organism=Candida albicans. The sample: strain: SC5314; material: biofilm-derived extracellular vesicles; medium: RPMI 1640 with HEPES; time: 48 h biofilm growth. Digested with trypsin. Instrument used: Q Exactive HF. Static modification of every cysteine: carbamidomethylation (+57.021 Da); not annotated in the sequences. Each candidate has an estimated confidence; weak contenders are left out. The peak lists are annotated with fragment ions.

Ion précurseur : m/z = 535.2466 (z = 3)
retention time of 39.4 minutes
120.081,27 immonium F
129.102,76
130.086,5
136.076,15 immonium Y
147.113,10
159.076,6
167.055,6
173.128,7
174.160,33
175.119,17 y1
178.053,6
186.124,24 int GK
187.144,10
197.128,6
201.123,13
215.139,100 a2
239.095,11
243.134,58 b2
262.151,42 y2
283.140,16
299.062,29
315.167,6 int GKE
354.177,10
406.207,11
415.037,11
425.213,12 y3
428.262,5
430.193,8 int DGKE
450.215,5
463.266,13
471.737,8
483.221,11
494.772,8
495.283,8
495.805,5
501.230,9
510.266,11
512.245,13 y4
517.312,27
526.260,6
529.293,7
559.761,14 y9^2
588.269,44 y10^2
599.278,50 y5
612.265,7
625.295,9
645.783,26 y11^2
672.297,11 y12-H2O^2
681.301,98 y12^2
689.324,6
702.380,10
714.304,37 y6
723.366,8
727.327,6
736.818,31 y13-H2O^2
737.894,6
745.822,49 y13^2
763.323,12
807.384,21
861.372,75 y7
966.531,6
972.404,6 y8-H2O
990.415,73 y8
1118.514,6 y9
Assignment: LEADGKEFDSSYSR
ID confidence: 0.99
PTMs: none | Formula: C68H102N18O27 | Monoisotopic mass: 1602.7162 Da | Precursor mass error: +1.1 ppm | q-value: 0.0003 | Measured neutral mass: 1602.718 Da